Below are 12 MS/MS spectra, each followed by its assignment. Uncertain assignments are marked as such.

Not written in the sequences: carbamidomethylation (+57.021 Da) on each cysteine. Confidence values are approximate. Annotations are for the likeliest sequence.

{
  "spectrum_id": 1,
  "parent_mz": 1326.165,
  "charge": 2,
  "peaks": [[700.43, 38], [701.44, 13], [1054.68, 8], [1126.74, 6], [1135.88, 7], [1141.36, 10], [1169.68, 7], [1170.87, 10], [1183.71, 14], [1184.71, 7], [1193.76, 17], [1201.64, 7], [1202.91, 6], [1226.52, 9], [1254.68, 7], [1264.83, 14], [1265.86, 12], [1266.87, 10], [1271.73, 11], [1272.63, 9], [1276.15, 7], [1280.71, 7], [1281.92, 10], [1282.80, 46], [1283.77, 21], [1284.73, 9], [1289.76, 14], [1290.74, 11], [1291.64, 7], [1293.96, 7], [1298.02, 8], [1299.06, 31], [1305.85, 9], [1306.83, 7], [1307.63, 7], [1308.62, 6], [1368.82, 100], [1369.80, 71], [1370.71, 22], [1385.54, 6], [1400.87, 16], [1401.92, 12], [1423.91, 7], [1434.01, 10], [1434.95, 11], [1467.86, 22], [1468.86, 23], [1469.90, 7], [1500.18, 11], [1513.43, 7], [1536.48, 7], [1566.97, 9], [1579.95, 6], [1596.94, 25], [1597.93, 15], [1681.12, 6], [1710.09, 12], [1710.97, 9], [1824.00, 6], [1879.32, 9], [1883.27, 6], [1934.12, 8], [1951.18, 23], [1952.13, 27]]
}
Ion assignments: 700.43 y6, 701.44 y6 M+1, 1054.68 b10, 1183.71 b11, 1201.64 y11, 1254.68 y12-H2O, 1264.83 b12-H2O, 1265.86 b12-H2O M+1, 1282.80 b12, 1283.77 b12 M+1, 1298.02 y24 2+, 1369.80 y13, 1370.71 y13 M+1, 1468.86 y14, 1469.90 y14 M+1, 1579.95 y15-H2O, 1597.93 y15, 1710.97 y16, 1824.00 y17, 1934.12 b19-H2O
Ranked matches:
* GIINDDEALLEVPATN(deam)GEVPPDFPK 90%
Neutral mass: 2650.315 Da

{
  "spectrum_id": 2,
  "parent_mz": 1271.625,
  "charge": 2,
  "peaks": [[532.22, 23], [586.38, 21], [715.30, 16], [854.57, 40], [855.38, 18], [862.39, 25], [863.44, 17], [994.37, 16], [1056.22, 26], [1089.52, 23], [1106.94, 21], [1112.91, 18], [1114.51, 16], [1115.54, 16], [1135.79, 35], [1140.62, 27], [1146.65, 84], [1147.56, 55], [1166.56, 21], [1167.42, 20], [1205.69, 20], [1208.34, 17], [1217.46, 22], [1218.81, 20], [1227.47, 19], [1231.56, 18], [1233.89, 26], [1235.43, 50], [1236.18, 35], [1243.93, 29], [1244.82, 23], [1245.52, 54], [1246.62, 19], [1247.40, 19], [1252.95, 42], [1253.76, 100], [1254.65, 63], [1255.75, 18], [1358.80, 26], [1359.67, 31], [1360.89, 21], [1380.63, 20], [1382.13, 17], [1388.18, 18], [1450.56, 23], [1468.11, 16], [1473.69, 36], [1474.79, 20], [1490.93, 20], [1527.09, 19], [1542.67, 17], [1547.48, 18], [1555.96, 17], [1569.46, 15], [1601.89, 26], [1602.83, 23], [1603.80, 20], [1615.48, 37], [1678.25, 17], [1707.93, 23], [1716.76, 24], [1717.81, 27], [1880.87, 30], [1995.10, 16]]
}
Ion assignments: 532.22 b5-NH3, 586.38 y5, 715.30 y6, 862.39 y7, 863.44 y7 M+1, 1089.52 y9, 1146.65 y10, 1147.56 y10 M+1, 1166.56 b10-NH3, 1167.42 b10-NH3 M+1, 1245.52 y11, 1246.62 y11 M+1, 1358.80 y12, 1473.69 y13, 1474.79 y13 M+1, 1601.89 y14, 1602.83 y14 M+1, 1716.76 y15, 1717.81 y15 M+1
Ranked matches:
* QAMAFLYDKDLVGNLFENAPER with an M+1 precursor 90%
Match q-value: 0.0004
Neutral mass: 2541.235 Da (M+1 peak)

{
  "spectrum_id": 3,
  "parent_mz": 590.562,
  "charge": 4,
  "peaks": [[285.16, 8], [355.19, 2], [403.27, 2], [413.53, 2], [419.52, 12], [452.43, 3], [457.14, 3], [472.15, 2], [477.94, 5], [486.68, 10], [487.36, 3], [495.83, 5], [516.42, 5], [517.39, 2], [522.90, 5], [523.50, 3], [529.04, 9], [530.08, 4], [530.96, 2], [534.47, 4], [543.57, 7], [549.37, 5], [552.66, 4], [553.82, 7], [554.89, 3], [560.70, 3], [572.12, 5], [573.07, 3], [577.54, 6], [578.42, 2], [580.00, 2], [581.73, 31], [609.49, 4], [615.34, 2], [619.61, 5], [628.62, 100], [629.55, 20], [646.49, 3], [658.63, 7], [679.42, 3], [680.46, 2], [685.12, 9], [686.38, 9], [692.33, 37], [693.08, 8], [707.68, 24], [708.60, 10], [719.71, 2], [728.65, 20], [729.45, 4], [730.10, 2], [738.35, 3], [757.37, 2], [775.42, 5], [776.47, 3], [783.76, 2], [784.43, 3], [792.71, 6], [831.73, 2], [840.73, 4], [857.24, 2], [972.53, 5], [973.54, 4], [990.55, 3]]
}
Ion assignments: 285.16 b2, 403.27 y4, 419.52 y11 3+, 516.42 y5, 517.39 y5 M+1, 529.04 y14 3+, 580.00 y10 2+, 628.62 y11 2+, 679.42 y6, 685.12 y12 2+, 686.38 y18-H2O 3+ or y18-NH3 3+, 692.33 y18 3+, 728.65 y13 2+, 775.42 b6, 776.47 b6 M+1, 990.55 b8
Ranked matches:
* FHTFLEQSLPVKDHYLAQGK with an M+1 precursor 99%
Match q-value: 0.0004
Neutral mass: 2358.219 Da (M+1 peak)

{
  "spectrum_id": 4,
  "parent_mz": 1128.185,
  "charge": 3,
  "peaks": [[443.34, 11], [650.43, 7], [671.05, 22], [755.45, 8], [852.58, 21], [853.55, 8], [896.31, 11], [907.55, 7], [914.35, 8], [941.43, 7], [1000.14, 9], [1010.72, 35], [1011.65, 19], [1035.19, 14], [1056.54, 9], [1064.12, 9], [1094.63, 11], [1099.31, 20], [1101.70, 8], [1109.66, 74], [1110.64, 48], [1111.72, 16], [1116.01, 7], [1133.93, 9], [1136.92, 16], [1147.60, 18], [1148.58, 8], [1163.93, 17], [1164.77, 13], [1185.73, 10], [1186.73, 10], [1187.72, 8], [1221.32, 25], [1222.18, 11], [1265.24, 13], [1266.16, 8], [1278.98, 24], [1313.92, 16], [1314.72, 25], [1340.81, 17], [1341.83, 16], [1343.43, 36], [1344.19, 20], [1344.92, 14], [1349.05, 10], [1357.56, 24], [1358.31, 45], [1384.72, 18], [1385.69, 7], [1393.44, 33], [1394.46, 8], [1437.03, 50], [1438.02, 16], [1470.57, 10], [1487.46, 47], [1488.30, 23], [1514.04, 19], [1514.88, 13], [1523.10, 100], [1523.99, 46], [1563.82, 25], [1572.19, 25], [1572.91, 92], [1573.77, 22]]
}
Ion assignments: 443.34 y4, 650.43 b7-H2O, 671.05 y14 2+, 852.58 y8, 853.55 y8 M+1, 907.55 b20 2+, 914.35 y20 2+, 941.43 b10, 1000.14 y22 2+, 1010.72 y10, 1011.65 y10 M+1, 1056.54 b11, 1094.63 y36 3+, 1163.93 y26 2+, 1278.98 y28 2+, 1314.72 b30 2+ or y29 2+, 1340.81 y14, 1341.83 y14 M+1, 1358.31 y30 2+, 1384.72 b15 or y31-H2O 2+, 1393.44 y31 2+, 1437.03 y32 2+, 1470.57 b33 2+, 1487.46 y33 2+, 1523.10 y34 2+, 1563.82 y35-H2O 2+, 1572.91 y35 2+
Ranked matches:
* THVATSASADDEGAAGN(deam)GEAGGDGTGDGTPLAQPAKK 85%
Neutral mass: 3381.533 Da

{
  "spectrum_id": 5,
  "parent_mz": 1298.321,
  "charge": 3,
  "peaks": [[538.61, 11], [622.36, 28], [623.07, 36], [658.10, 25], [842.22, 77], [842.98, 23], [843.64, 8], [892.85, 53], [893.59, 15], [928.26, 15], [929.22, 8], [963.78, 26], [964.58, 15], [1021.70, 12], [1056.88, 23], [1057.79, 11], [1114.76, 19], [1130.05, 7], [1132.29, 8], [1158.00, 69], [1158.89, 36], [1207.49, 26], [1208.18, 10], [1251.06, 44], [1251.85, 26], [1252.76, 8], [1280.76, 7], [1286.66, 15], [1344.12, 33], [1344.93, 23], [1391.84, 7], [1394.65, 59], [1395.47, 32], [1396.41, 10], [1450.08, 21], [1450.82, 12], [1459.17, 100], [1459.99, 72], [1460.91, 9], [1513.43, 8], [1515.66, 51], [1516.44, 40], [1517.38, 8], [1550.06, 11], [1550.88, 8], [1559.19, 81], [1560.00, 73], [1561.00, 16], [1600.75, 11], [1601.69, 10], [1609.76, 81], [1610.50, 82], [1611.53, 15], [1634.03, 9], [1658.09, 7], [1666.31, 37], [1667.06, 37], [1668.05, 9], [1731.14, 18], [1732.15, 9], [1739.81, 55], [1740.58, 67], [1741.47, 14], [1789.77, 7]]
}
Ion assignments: 538.61 y10 2+, 622.36 y12 2+, 658.10 y13 2+, 842.22 y17 2+, 928.26 y19 2+, 963.78 y20 2+, 1056.88 y22 2+, 1158.00 y24 2+, 1207.49 y25 2+, 1251.06 y26 2+, 1344.12 y28 2+, 1391.84 b14, 1394.65 y29 2+, 1459.17 y30 2+, 1515.66 y31 2+, 1559.19 y32 2+, 1609.76 y33 2+, 1634.03 b35-H2O 2+, 1666.31 y34 2+, 1739.81 y35 2+
Ranked matches:
* ASVGVFLTSLETDASVSDADAATPTGLAPAGPGTRPYTAR with an M+2 precursor 90%
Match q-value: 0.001
Neutral mass: 3891.941 Da (M+2 peak)

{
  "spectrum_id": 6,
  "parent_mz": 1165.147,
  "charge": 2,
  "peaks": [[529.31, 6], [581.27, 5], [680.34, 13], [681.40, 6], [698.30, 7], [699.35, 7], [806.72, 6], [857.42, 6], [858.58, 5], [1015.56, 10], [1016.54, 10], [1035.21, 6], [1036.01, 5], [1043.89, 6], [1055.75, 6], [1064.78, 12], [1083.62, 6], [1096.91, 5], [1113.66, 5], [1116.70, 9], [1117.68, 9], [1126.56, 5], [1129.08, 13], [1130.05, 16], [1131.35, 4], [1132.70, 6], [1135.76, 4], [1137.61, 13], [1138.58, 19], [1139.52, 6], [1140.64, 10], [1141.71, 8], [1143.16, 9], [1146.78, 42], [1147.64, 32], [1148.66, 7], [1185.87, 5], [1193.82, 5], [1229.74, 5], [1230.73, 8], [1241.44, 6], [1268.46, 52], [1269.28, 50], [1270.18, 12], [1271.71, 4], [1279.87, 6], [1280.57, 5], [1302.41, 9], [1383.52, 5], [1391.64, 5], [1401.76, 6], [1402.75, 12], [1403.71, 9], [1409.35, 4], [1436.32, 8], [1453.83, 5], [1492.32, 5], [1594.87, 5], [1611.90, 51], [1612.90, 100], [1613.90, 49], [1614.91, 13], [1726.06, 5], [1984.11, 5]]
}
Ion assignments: 529.31 y5, 698.30 b7-H2O, 806.72 y16 2+, 857.42 y8, 1015.56 y10, 1113.66 y22 2+, 1116.70 y11, 1193.82 b12-H2O, 1229.74 y12, 1401.76 y14, 1594.87 y16-NH3, 1611.90 y16
Ranked matches:
* TVSVDTLPLGDLTGTSLQALGIR with an M+2 precursor 90%
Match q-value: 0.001
Neutral mass: 2328.279 Da (M+2 peak)

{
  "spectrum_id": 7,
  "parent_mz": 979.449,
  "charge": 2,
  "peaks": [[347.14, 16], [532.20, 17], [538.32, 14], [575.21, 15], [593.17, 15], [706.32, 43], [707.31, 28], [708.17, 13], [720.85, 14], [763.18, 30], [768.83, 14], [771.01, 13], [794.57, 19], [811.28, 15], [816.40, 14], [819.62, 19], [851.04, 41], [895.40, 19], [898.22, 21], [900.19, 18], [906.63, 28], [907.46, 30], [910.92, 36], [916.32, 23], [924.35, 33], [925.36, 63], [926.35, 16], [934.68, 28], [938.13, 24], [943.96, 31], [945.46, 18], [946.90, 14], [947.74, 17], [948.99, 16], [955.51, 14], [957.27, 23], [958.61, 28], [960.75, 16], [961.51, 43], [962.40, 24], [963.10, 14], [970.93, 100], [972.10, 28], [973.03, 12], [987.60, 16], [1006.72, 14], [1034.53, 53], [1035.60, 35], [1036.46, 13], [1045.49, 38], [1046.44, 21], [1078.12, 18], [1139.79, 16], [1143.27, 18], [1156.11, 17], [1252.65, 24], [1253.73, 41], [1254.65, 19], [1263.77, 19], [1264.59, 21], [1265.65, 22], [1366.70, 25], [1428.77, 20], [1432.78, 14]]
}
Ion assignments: 347.14 y3-NH3, 532.20 b5, 575.21 y6-H2O or y11 2+, 593.17 y6, 706.32 y7, 851.04 y16 2+, 907.46 b9-NH3, 924.35 b9, 1034.53 y10, 1035.60 y10 M+1, 1252.65 b12, 1263.77 y13
Ranked matches:
* TGVHHYGGN(deam)NVDLGTACGK 90%
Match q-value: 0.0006
Neutral mass: 1956.883 Da

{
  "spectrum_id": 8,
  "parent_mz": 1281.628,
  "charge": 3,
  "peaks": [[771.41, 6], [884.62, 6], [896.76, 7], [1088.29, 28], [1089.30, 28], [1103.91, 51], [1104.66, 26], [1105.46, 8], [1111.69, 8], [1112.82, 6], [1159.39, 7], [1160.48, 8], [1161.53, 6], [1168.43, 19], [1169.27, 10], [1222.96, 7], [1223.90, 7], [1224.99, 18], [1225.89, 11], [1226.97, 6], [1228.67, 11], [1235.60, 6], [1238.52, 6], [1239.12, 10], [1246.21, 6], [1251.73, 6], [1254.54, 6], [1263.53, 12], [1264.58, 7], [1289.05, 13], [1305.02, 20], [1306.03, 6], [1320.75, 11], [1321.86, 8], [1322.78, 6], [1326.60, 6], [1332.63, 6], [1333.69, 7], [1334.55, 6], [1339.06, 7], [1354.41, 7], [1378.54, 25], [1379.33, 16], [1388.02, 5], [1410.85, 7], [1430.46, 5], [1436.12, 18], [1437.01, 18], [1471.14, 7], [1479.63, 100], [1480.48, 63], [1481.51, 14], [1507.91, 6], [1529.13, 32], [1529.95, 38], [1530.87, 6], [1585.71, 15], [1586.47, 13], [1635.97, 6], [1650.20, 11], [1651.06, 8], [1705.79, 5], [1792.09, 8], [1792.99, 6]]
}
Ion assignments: 884.62 b8, 1103.91 y22 2+, 1111.69 b20 2+, 1168.43 y23 2+, 1224.99 y24 2+, 1305.02 y25 2+, 1354.41 b24 2+, 1378.54 y26 2+, 1436.12 y27 2+, 1479.63 y28 2+, 1529.13 y29 2+, 1585.71 y30 2+, 1635.97 b14, 1650.20 y31 2+
Ranked matches:
* LIGMQELVSDFCLEPSAFLAN(deam)LQEAGHAGVGANEPR with an M+1 precursor 60%
* LIGMQELVSDFCLEPSAFLANLQEAGHAGVGAN(deam)EPR with an M+1 precursor 20%
* LIGMQELVSDFCLEPSAFLANLQ(deam)EAGHAGVGANEPR with an M+1 precursor 10%
Neutral mass: 3841.862 Da (M+1 peak)

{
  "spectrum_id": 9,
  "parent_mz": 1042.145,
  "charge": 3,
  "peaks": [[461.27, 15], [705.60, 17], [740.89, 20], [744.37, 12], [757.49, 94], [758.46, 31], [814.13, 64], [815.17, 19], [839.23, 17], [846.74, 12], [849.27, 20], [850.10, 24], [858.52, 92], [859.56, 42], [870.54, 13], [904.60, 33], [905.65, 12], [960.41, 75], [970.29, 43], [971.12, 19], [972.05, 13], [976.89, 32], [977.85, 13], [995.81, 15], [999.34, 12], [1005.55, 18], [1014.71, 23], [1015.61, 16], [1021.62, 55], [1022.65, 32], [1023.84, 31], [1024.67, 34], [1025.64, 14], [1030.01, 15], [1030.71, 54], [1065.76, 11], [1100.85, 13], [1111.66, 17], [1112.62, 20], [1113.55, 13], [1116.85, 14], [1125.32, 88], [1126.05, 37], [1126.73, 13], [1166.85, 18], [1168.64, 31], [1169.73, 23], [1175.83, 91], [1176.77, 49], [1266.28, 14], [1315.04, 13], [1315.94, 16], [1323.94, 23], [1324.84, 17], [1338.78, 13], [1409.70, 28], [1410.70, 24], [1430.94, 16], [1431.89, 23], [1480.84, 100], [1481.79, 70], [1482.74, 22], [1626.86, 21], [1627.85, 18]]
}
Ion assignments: 461.27 b5, 705.60 b14 2+, 740.89 b15 2+, 744.37 b7, 757.49 y7, 758.46 y7 M+1, 839.23 b17 2+, 858.52 y8, 859.56 y8 M+1, 904.60 b18 2+, 1021.62 y9, 1168.64 y10, 1169.73 y10 M+1, 1338.78 b13, 1409.70 b14, 1410.70 b14 M+1, 1480.84 b15
Ranked matches:
* CTAGAPWYATSDGAAPVMM(ox)FYTPNGGWVK with an M+2 precursor 75%
* CTAGAPWYATSDGAAPVM(ox)MFYTPNGGWVK with an M+2 precursor 10%
Neutral mass: 3123.413 Da (M+2 peak)

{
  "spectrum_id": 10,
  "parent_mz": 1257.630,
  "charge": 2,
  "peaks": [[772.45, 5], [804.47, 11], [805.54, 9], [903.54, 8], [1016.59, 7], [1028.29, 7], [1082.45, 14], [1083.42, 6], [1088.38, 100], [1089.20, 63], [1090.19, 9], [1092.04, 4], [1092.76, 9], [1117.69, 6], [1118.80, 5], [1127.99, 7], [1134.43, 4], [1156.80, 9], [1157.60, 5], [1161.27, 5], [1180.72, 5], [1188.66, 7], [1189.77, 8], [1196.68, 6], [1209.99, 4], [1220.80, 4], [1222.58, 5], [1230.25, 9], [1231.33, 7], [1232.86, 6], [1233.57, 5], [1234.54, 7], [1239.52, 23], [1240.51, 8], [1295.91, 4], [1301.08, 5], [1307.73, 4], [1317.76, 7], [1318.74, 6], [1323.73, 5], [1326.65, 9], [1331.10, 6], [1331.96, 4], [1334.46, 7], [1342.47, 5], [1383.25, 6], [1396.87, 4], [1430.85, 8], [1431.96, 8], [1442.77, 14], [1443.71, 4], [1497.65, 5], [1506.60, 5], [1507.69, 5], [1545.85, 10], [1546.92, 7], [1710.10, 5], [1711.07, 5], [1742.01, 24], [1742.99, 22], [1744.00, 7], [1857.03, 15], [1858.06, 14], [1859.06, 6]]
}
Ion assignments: 772.45 b8, 804.47 y8, 903.54 y9, 1016.59 y10, 1117.69 y11, 1118.80 y11 M+1, 1188.66 y12, 1196.68 b12, 1307.73 b13-H2O, 1317.76 y13, 1318.74 y13 M+1, 1396.87 b14, 1430.85 y14, 1431.96 y14 M+1, 1545.85 y15, 1546.92 y15 M+1, 1710.10 b17, 1711.07 b17 M+1, 1742.01 y17, 1742.99 y17 M+1, 1857.03 y18, 1858.06 y18 M+1
Ranked matches:
* CVAGLGVDPVDLEATLVADAEEAAK with an M+1 precursor 99%
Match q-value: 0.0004
Neutral mass: 2513.245 Da (M+1 peak)

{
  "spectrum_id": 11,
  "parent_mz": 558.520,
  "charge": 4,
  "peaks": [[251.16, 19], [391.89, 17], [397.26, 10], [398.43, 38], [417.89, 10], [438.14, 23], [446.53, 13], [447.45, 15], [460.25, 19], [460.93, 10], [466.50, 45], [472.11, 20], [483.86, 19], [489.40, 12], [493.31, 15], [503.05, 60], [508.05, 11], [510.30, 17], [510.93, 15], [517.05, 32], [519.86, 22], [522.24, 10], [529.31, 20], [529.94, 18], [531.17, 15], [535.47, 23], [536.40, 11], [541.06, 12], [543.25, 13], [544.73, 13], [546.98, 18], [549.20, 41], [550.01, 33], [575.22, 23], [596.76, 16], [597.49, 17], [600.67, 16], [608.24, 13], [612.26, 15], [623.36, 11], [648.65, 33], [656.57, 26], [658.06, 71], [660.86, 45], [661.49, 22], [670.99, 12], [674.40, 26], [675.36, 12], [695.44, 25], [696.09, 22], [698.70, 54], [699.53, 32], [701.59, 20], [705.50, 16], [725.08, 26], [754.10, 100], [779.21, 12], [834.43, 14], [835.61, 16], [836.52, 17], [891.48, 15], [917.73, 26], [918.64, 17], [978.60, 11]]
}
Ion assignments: 251.16 b2, 391.89 b6 2+, 397.26 y3, 398.43 b9 3+, 417.89 y6 2+, 466.50 b11 3+, 517.05 b8 2+, 519.86 y8 2+ or b12 3+, 543.25 y4-NH3, 596.76 b9 2+, 656.57 y10 2+, 658.06 b15 3+, 660.86 y15 3+, 674.40 y5, 675.36 y5 M+1, 698.70 b11 2+ or y16 3+, 725.08 y11 2+, 834.43 y6, 891.48 y7
Ranked matches:
* HLKEHHHICFGCNYHLK with an M+1 precursor 99%
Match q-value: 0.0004
Neutral mass: 2230.051 Da (M+1 peak)

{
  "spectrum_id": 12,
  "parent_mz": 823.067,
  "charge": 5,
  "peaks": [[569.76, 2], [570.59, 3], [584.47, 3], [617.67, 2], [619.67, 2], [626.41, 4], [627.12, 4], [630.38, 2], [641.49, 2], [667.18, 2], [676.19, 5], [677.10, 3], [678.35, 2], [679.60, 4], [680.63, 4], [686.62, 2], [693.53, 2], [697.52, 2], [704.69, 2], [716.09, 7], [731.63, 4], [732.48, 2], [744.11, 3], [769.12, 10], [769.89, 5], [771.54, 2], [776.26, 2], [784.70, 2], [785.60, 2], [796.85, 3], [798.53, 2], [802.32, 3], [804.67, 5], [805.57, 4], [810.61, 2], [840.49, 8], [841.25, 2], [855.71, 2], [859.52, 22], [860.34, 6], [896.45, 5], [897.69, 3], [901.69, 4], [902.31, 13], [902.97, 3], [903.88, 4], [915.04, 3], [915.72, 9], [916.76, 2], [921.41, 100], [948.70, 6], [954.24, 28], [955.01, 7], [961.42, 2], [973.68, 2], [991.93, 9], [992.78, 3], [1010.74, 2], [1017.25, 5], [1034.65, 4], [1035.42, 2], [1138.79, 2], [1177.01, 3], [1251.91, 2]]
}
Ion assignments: 584.47 b5, 697.52 b6, 798.53 b7, 840.49 y23 3+, 859.52 y24 3+, 902.31 y25 3+, 954.24 y27 3+, 991.93 y28 3+
Ranked matches:
* KTQLLLTVLQLVGQGNVLDRPNPGIAPVHVSYDNTLVK with an M+1 precursor 75%
* KTQLLLTVLQLVGQGNVLDRPNPGIAPVHVSYDN(deam)TLVK 5%
Neutral mass: 4110.299 Da (M+1 peak)

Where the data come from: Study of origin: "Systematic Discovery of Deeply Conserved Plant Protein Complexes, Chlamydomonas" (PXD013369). Sample organism: Chlamydomonas reinhardtii. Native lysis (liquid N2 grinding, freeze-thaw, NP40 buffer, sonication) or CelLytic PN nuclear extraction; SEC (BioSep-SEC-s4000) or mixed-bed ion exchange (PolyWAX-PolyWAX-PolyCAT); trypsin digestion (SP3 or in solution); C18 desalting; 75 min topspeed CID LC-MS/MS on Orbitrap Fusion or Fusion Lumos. Protease for the digest: trypsin. The fragment scans are low resolution (about ±0.5 m/z).